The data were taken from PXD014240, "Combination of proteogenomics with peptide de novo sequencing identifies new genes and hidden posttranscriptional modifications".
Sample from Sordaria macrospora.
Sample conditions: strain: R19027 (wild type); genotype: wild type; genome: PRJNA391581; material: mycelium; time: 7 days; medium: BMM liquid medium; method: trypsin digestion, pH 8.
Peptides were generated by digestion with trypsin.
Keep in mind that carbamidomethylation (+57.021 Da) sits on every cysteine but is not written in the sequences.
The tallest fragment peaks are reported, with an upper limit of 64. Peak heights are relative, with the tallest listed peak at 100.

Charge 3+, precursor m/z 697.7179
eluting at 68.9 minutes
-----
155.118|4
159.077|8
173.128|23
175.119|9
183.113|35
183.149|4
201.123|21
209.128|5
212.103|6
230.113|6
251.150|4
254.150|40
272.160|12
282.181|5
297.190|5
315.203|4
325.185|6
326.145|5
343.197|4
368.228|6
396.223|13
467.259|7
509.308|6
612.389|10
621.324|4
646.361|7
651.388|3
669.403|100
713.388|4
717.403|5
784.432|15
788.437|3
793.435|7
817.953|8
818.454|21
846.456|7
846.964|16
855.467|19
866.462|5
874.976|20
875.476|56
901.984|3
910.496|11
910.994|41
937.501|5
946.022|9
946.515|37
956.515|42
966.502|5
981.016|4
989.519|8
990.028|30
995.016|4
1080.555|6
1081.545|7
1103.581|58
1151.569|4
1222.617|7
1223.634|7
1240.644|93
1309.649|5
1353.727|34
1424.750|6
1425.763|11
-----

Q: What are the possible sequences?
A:
#1 LSAAGGPLALHFTADGPGGIIR [0.99]

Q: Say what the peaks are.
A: 159.077 (internal SA); 173.128 (a2); 175.119 (y1); 183.113 (b2-H2O); 201.123 (b2); 212.103 (internal GGP); 230.113 (internal SAA); 251.150 (internal LH); 254.150 (b3-H2O); 272.160 (b3); 282.181 (internal PLA); 315.203 (a4); 325.185 (b4-H2O); 343.197 (b4); 612.389 (y6); 669.403 (y7); 784.432 (y8); 817.953 (y16 2+); 846.456 (y17 2+); 855.467 (y9); 866.462 (y18-NH3 2+); 874.976 (y18 2+); 901.984 (y19-NH3 2+); 910.496 (y19 2+); 937.501 (y20-NH3 2+); 946.022 (y20 2+); 956.515 (y10); 981.016 (y21-NH3 2+); 989.519 (y21 2+); 1103.581 (y11); 1240.644 (y12); 1353.727 (y13); 1424.750 (y14); 1425.763 (y14 iso1)